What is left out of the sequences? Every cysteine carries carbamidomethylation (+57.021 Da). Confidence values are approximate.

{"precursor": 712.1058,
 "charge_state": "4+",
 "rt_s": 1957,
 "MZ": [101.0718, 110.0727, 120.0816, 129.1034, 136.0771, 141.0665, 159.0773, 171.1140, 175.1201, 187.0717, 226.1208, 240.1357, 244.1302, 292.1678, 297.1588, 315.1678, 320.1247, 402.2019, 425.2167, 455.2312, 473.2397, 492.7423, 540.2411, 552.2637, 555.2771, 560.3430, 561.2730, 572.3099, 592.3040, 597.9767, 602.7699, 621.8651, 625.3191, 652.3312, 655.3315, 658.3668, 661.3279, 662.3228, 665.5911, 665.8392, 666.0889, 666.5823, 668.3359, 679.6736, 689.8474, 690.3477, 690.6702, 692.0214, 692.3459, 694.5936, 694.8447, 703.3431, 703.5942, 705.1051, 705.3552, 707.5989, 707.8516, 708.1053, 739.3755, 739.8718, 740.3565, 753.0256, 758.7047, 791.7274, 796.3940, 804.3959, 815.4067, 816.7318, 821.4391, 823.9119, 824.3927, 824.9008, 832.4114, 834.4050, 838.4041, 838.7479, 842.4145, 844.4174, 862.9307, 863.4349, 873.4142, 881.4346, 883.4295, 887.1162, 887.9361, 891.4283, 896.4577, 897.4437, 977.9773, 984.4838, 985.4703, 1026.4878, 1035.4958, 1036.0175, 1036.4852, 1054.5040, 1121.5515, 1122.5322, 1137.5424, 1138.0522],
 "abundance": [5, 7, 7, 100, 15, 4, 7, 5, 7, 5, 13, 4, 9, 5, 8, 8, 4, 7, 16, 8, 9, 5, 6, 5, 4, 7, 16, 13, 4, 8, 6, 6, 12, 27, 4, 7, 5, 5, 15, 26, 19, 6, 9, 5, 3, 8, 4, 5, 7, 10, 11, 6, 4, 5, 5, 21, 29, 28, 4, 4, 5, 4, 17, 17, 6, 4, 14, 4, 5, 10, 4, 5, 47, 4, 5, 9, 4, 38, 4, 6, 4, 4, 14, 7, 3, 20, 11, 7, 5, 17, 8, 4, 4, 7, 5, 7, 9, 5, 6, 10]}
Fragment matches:
175.1201: y1
425.2167: y3
540.2411: y4
668.3359: y5
796.3940: y6
883.4295: y7
984.4838: y8
492.7423: y8^2
1121.5515: y9
561.2730: y9^2
625.3191: y10^2
689.8474: y11^2
739.3755: y12^2
832.4114: y14^2
555.2771: y14^3
896.4577: y15^2
597.9767: y15^3
977.9773: y16^2
652.3312: y16^3
1035.4958: y17^2
690.6702: y17^3
1137.5424: y19^2
758.7047: y19^3
791.7274: y20^3
815.4067: y21^3
844.4174: y22^3
887.1162: y23^3
665.5911: y23^4
187.0717: b2
315.1678: b3
402.2019: b4
473.2397: b5
572.3099: b6
891.4283: b9
1054.5040: b10
862.9307: b16^2
552.2637: y9-18^2
823.9119: y14-17^2
887.9361: y15-17^2
1026.4878: y17-18^2
297.1588: b3-18
455.2312: b5-18
873.4142: b9-18
1036.4852: b10-18
159.0773: a2
863.4349: a9
707.5989: prec-18^4
707.8516: prec-17^4
171.1140: int(AV)
244.1302: int(DK)
292.1678: int(YK)
320.1247: int(GFD)
101.0718: imm. Q
110.0727: imm. H
120.0816: imm. F
136.0771: imm. Y
665.8392: y23^4+i
666.0889: y23^4+2i
708.1053: prec-17^4+i
739.8718: y12^2+i
1138.0522: y19^2+i
Top candidate: ADKSAVGFDYKGEVEKHTSQKDYSR
How sure: 99%
Elemental formula: C123H189N35O43; Calculated mass: 2844.3678 Da; Error: +9.2 ppm; Intensity explained: 68%; Bond coverage: 20 of 24; Protein: Hematopoietic lineage cell-specific protein (HCLS1, P14317); Position in protein: 131-155; Taxon: Homo sapiens

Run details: Sampled organism(s): Homo sapiens. Recorded for this sample: extract: whole proteome; method: triplex SILAC (light/medium/heavy), basic reversed-phase fractionation, Q Exactive; silac mix: light lenalidomide 1 uM, medium lenalidomide 10 uM, heavy DMSO; fraction: 02. Digestion was done with trypsin. Frag. method: HCD.